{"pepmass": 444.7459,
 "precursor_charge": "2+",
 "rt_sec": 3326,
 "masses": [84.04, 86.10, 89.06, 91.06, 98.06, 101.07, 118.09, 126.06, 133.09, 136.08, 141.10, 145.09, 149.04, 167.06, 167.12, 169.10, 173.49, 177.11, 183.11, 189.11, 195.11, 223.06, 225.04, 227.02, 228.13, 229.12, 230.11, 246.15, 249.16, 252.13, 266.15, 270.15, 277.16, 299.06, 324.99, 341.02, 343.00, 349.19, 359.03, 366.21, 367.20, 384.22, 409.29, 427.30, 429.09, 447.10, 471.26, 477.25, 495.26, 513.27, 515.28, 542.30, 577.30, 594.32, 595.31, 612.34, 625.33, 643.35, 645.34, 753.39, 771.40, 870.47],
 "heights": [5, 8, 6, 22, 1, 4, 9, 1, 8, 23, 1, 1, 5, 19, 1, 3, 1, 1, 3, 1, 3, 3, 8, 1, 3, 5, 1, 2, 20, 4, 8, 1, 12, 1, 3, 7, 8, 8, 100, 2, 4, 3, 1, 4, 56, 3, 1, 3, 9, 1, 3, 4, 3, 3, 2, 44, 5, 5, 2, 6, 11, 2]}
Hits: {"YLPPATQV": "confident, 99%"}
Modifications: none
Molecular formula: C42H65N9O12
Precursor mass error: +2.2 ppm
Explained intensity: 40%
Bonds covered: 6 of 7
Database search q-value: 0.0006
Protein match: Eukaryotic initiation factor 4A-III (EIF4A3, P38919)
Location: 207-214
Taxon: Homo sapiens
Stretches of unproven order: Y1-L2
Annotation: {"y1": 118.09, "y2": 246.15, "y5": 515.28, "y6": 612.34, "b2": 277.16, "b4": 471.26, "b5": 542.30, "b6": 643.35, "b7": 771.40, "y2-H2O": 228.13, "y2-NH3": 229.12, "y6-H2O": 594.32, "y6-NH3": 595.31, "b6-H2O": 625.33, "b7-H2O": 753.39, "a2": 249.16, "int PAT-H2O": 252.13, "int PPA": 266.15, "int PAT": 270.15, "int PPAT": 367.20, "int PPATQ": 495.26, "Imm-Q-NH3": 84.04, "Imm-L/I": 86.10, "Imm-Q": 101.07, "Imm-Y": 136.08}

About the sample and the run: The analysed material came from Homo sapiens. Experimental condition: run type: fraction series; strain: SK-N-MC expressing HLA-A*02:01; material: cells; health: Ewing sarcoma; treatment: untreated; extract: HLA class I peptides (bb7.2 immunoprecipitation); fraction: 4. Proteolytic digestion was not part of the sample preparation. Which instrument? Orbitrap Fusion.